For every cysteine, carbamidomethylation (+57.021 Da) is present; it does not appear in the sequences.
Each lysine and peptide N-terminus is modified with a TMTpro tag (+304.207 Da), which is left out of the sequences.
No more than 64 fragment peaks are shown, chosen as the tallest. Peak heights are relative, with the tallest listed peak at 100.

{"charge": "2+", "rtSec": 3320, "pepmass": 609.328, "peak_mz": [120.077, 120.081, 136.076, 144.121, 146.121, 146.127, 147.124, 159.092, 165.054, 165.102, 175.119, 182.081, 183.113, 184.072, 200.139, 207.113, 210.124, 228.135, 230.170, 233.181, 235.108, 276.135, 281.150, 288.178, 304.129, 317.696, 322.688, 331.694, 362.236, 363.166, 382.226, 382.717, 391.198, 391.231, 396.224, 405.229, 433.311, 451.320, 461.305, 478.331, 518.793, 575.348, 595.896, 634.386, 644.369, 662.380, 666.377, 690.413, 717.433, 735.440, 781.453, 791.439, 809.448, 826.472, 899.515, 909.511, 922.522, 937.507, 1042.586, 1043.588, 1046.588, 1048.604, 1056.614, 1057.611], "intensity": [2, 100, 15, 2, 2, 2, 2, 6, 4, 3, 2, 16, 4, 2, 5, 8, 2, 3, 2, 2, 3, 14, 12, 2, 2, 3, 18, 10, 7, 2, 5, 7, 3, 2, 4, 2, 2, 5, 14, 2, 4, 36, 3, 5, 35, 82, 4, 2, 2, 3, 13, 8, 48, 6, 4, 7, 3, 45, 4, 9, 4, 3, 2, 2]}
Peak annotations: imm. F = 120.08, imm. Y = 136.08, y(1) = 182.08, internal QV-CO = 200.14, internal SF-CO = 207.11, internal QV = 228.14, internal SF = 235.11, internal FQ = 276.14, y(2) = 281.15, b(1) = 362.24, internal SFQ = 363.17, y(3)-H2O = 391.20, a(2) = 433.31, b(2) = 461.31, b(3) = 575.35, a(4) = 634.39, b(4)-H2O = 644.37, b(4) = 662.38, a(5) = 781.45, b(5)-H2O = 791.44, b(5) = 809.45, a(6) = 909.51, b(6) = 937.51
Leading candidate: GVNSFQVY
P(correct): 99%
Molecular formula: C50[13C]7H85N11[15N]2O16 | Species: Mus musculus | Specificity: one end was not made by the enzyme

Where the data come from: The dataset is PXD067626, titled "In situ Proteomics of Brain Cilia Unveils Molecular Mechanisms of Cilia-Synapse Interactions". The sample comes from Mus musculus. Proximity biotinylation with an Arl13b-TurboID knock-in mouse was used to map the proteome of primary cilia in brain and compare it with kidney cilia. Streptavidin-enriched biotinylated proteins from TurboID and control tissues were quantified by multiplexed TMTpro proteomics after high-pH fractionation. Experimental condition: extract: streptavidin-enriched biotinylated proteins; fraction: fraction 7. Digestion enzyme: trypsin. Ion dissociation was performed by HCD.